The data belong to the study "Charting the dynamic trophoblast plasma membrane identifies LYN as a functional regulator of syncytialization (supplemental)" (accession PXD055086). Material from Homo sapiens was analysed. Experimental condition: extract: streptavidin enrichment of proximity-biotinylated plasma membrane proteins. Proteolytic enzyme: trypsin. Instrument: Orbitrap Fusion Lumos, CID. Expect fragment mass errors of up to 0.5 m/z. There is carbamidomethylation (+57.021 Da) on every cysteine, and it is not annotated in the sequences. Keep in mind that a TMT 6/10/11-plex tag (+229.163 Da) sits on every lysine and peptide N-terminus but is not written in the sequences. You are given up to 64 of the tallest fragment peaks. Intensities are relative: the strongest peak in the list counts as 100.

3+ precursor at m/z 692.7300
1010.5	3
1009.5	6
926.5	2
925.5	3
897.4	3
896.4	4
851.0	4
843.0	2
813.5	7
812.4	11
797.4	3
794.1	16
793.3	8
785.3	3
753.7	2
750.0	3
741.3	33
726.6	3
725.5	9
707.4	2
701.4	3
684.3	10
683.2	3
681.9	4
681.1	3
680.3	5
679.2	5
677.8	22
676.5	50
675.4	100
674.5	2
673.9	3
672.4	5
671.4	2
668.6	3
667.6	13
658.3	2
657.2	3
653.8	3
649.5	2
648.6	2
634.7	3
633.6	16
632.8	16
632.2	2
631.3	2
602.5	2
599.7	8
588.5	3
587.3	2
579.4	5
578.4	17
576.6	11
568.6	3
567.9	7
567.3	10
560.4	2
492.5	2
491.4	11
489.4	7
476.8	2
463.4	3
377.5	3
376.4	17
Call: ALNAPPGTSLISFSDK
Chance of being right: 99%
Modified residues: only the fixed ones; Chemical formula: C88[13C]8H156N20[15N]2O28; Mass error: +0.6 ppm; Cleavages seen: 6 of 15; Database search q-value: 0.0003; Protein: Alanine--glyoxylate aminotransferase (AGXT, P21549); Location: 210-225; Protein's organism: Homo sapiens; Precursor neutral mass: 2075.168 Da; Order taken from the database: A1-L10
Fragment annotation:
| m/z | ion |
|---|---|
| 376.4 | y(1) |
| 491.4 | y(2) |
| 578.4 | y(3) |
| 725.5 | y(4) |
| 812.4 | y(5) |
| 925.5 | y(6) |
| 576.6 | b(10)(2+) |
| 632.8 | b(11)(2+) |
| 560.4 | y(3)-H2O |
| 567.3 | b(10)-H2O(2+) |
| 667.6 | b(12)-H2O(2+) |
| 741.3 | b(13)-H2O(2+) |
| 793.3 | b(14)(2+) or b(6) |
| 377.5 | y(1) isotope |
| 492.5 | y(2) isotope |
| 579.4 | y(3) isotope |
| 726.6 | y(4) isotope |
| 813.5 | y(5) isotope |
| 926.5 | y(6) isotope |